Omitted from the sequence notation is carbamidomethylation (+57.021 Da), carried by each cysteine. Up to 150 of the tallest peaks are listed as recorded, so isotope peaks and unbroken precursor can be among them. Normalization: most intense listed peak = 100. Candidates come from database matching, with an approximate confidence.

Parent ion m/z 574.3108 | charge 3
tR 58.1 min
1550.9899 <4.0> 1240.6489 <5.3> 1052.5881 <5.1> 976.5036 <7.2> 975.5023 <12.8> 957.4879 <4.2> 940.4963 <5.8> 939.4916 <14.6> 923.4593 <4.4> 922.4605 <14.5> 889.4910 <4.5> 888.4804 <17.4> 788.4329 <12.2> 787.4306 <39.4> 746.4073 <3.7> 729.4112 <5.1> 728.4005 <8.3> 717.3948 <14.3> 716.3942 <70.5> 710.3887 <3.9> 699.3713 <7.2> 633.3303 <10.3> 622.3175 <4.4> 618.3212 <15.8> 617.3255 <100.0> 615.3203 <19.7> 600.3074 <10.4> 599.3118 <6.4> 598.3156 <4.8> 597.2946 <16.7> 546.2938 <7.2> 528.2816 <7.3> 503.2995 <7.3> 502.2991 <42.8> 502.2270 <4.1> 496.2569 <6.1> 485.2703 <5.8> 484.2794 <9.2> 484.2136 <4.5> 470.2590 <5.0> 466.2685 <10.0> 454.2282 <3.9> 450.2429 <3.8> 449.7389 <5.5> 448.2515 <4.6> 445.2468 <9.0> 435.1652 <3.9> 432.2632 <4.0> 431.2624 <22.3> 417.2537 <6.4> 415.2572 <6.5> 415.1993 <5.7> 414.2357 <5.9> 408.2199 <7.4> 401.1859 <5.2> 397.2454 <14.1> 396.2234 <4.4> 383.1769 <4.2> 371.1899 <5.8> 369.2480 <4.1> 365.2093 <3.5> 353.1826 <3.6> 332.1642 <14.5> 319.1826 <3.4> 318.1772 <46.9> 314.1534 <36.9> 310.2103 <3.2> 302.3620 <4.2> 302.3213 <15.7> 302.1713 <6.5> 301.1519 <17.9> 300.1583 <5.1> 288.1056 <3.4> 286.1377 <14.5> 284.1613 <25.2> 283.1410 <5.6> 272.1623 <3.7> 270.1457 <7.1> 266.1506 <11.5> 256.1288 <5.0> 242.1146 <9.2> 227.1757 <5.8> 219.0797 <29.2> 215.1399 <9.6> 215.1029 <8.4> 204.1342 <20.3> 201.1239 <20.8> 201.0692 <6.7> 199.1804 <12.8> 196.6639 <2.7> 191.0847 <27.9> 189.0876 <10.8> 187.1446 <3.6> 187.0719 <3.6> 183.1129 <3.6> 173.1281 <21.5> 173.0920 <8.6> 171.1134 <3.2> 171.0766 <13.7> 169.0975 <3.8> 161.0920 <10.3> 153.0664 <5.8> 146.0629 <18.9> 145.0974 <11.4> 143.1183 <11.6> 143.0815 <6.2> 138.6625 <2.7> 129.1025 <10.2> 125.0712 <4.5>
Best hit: MSIITSLSTAVDALNGK [0.99]
Mods: none
Share of listed intensity explained: 72%
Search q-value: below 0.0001
Observed mass: 1719.911 Da
Residues whose order the peaks leave open: M1-S2, G16-K17
Assignments: 129.1025 is y1-H2O+; 143.1183 is internal AV-CO; 145.0974 is internal TA-CO; 161.0920 is internal TS-CO; 171.0766 is internal TS-H2O; 171.1134 is internal AV; 173.0920 is internal TA; 173.1281 is internal SI-CO; 183.1129 is internal SI-H2O; 187.0719 is internal DA; 187.1446 is internal IT-CO; 189.0876 is internal TS; 191.0847 is a2+; 199.1804 is internal II-CO; 201.0692 is b2-H2O+; 201.1239 is internal SI; 204.1342 is y2+; 215.1029 is internal VD; 215.1399 is internal IT; 219.0797 is b2+; 227.1757 is internal II; 272.1623 is internal TAV; 284.1613 is internal ITS-H2O; 286.1377 is internal AVD; 300.1583 is y6-H2O++; 301.1519 is y3-NH3+; 302.1713 is internal ITS; 314.1534 is b3-H2O+; 318.1772 is y3+; 319.1826 is y3+ 13C; 332.1642 is b3+; 414.2357 is y4-NH3+; 415.2572 is internal SIIT; 417.2537 is a4+; 431.2624 is y4+; 432.2632 is y4+ 13C; 445.2468 is b4+; 485.2703 is y5-NH3+; 502.2991 is y5+; 503.2995 is y5+ 13C; 528.2816 is b5-H2O+; 546.2938 is b5+; 599.3118 is y6-H2O+; 615.3203 is b6-H2O+; 617.3255 is y6+; 633.3303 is b6+; 699.3713 is y7-NH3+; 716.3942 is y7+; 717.3948 is y7+ 13C; 728.4005 is b7-H2O+; 746.4073 is b7+; 787.4306 is y8+; 788.4329 is y8+ 13C; 888.4804 is y9+; 889.4910 is y9+ 13C; 975.5023 is y10+; 976.5036 is y10+ 13C

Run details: Species: Giardia duodenalis assemblage B. Experimental condition: strain: WBC6; material: trophozoites; genotype: wild type (untransfected); medium: modified TYI-S-33. Protein digestion was performed with trypsin. Fragment spectra were generated by HCD and measured on Q Exactive HF.